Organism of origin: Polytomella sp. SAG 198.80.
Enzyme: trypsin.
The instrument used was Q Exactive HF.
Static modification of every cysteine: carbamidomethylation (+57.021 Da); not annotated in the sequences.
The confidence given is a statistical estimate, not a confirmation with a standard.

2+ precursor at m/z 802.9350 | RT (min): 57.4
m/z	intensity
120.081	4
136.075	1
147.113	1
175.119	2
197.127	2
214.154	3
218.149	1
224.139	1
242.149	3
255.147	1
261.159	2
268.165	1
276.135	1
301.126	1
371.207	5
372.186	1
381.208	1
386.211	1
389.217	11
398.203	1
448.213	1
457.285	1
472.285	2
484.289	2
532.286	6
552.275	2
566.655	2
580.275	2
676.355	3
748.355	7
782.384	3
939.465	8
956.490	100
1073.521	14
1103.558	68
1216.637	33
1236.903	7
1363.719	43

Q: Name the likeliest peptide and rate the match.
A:
* QLFIFPSWNSPIR - 0.99

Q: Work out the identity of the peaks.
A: Imm-F = 120.081; y1 = 175.119; a2 = 214.154; b2-H2O = 224.139; b2 = 242.149; int LF = 261.159; int WN = 301.126; b3-H2O = 371.207; b3-NH3 = 372.186; b3 = 389.217; y4 = 472.285; b4-H2O = 484.289; y8-NH3 = 939.465; y8 = 956.490; y9 = 1103.558; y10 = 1216.637; y11 = 1363.719

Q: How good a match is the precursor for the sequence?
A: That is an error of +2.7 ppm, since the calculated m/z is 802.9328.

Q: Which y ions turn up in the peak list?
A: y1, y4, y8, y9, y10 and y11.